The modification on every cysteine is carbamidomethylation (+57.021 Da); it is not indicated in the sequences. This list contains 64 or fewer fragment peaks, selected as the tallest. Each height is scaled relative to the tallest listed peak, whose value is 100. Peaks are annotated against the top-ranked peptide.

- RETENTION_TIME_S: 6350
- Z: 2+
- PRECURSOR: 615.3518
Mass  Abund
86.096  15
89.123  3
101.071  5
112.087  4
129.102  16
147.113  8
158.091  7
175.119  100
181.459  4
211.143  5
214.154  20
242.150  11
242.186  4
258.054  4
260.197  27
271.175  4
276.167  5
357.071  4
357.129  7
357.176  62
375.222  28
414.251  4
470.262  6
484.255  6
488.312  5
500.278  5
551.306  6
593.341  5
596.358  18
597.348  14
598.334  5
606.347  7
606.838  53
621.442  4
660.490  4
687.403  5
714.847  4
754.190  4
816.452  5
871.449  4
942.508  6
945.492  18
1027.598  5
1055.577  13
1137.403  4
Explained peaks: 86.096 = immonium L/I, 112.087 = immonium R-NH3, 158.091 = y1-NH3, 175.119 = y1, 271.175 = y2-NH3, 414.251 = b3, 551.306 = y9++, 606.347 = parent-H2O++, 606.838 = parent-NH3++, 687.403 = y6, 816.452 = y7, 871.449 = b7, 942.508 = b8, 945.492 = y8, 1055.577 = b9
Possible sequences:
1. KREETLNALR | 0.99
Formula: C51H92N18O17; Explained intensity: 45%; Measured neutral mass: 1228.689 Da; Residues the ladder does not order: T5-N7

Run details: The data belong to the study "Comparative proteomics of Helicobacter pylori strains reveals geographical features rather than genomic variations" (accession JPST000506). The digesting enzyme was trypsin.